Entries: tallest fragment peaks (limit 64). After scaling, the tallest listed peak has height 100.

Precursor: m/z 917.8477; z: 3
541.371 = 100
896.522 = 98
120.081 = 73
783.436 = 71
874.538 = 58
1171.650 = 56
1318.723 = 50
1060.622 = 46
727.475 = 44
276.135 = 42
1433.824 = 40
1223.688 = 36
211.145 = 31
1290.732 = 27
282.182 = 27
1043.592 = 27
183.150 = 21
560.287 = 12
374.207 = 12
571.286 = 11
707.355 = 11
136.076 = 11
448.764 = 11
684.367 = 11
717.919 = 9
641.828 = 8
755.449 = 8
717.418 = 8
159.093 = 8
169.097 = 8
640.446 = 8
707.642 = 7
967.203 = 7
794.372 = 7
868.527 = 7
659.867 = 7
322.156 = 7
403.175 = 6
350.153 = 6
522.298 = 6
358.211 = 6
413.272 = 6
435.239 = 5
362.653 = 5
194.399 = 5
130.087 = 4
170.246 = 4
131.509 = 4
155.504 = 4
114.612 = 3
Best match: VREADLVIFQFPLYWFSVPAILK
Match confidence: very strong
Elemental formula: C137H203N29O31; Monoisotopic mass: 2750.5200 Da; Precursor mass error: +0.5 ppm; Share of listed intensity explained: 93%; Protein: Ribosyldihydronicotinamide dehydrogenase [quinone] (NQO2, P16083); Residues: 92-114; Taxon: Homo sapiens
Peak assignments: {"120.081": "imm F", "130.087": "y1-17", "136.076": "imm Y", "159.093": "imm W", "169.097": "int PA", "183.150": "int PL-28", "211.145": "int PL", "276.135": "int FQ", "282.182": "int PAI", "322.156": "int YW-28", "350.153": "int YW", "358.211": "int FPL", "374.207": "int PLY", "448.764": "b8^2", "522.298": "b9^2", "541.371": "y5", "560.287": "int PLYW", "571.286": "b5", "640.446": "y6", "659.867": "b11^2", "684.367": "b6", "707.355": "int PLYWF", "717.418": "y12^2", "717.919": "y12^2 isotope", "727.475": "y7", "755.449": "a7", "783.436": "b7", "868.527": "a8", "874.538": "y8", "896.522": "b8", "1043.592": "b9", "1060.622": "y9", "1171.650": "b10", "1223.688": "y10", "1290.732": "a11", "1318.723": "b11", "1433.824": "y12"}

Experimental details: Sample from Homo sapiens. Digestion enzyme: trypsin. Fragmented by HCD.